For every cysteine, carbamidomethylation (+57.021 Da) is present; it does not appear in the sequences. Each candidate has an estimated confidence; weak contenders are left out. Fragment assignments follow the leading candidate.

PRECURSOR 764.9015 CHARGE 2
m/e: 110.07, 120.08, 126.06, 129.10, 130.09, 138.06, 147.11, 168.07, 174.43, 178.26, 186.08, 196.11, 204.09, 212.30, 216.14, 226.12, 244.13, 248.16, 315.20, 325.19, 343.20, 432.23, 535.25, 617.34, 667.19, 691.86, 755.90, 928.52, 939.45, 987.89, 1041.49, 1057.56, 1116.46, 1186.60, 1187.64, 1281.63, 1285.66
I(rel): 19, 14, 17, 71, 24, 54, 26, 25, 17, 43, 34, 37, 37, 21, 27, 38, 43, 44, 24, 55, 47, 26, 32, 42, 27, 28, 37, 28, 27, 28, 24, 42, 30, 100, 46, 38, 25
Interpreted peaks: Imm-H 110.07, y1-H2O 129.10, y1-NH3 130.09, y1 147.11, a2 216.14, b2-H2O 226.12, b2 244.13, y2 248.16, a3 315.20, b3-H2O 325.19, b3 343.20, b9 2+ 535.25, b12 2+ 691.86, precursor-H2O 2+ 755.90, y8 928.52, y9 1057.56, y10 1186.60, b11 1281.63, y11 1285.66
Proposed peptide: [Formyl]-SKVEETTEHLVTK
Estimated confidence: 0.65
Alternative assignments: S[Formyl]KVEETTEHLVTK 0.25
Too few site-determining ions to place the modification firmly.
Protein's organism: Homo sapiens | Observed mass: 1527.788 Da

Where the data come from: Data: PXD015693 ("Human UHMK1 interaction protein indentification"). In terms of species, the sample is from Homo sapiens. The study asks how the kinase UHMK1 enhances transcriptional stimulation of ATF4 by identifying proteins that bind UHMK1. Flag-tagged UHMK1 was expressed in HEK293T cells, with an empty vector as control, and the immunocomplex was pulled down and analysed by tandem mass spectrometry. Recorded for this sample: strain: HEK293T; material: cells; extract: anti-Flag M2 immunoprecipitate, SDS-PAGE gel; method: LCQ Classic ion trap MS/MS. The protease used was trypsin. For these spectra the fragmentation method was HCD.